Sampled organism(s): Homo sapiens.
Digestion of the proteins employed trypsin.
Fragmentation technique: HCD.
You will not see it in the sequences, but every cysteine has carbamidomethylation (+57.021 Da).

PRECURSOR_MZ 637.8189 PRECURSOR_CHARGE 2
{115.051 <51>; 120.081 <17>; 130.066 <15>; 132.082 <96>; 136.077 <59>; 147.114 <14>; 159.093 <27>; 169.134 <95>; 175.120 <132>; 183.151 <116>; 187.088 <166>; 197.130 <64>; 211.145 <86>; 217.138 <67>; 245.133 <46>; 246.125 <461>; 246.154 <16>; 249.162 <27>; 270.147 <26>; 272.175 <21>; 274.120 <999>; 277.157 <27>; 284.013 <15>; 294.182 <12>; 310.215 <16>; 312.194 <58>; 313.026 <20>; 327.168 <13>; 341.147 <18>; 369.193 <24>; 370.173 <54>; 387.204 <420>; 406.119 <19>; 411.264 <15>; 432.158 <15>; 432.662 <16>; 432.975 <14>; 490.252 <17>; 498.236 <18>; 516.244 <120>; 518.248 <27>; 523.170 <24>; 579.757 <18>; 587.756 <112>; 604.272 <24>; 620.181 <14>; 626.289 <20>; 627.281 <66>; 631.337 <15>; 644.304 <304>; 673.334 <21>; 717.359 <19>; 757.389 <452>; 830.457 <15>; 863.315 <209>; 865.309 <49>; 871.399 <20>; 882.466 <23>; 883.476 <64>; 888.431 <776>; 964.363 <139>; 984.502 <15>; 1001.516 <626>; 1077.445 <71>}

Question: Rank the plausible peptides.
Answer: SWIMLQEPDR
How sure: high, 99%
Next best: none found

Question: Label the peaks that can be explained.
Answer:
175.120	y(1)
516.244	y(4)
644.304	y(5)
757.389	y(6)
1001.516	y(8)
274.120	b(2)
387.204	b(3)
518.248	b(4)
631.337	b(5)
888.431	b(7)
370.173	y(3)-NH3
498.236	y(4)-H2O
626.289	y(5)-H2O
627.281	y(5)-NH3
369.193	b(3)-H2O
871.399	b(7)-NH3
246.125	a(2)
490.252	a(4)
217.138	int IM-CO
245.133	int IM
159.093	imm W

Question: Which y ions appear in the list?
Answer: y1, y4, y5, y6 and y8.

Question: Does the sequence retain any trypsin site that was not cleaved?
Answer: Missed cleavages: none.

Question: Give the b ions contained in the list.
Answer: b2, b3, b4, b5 and b7.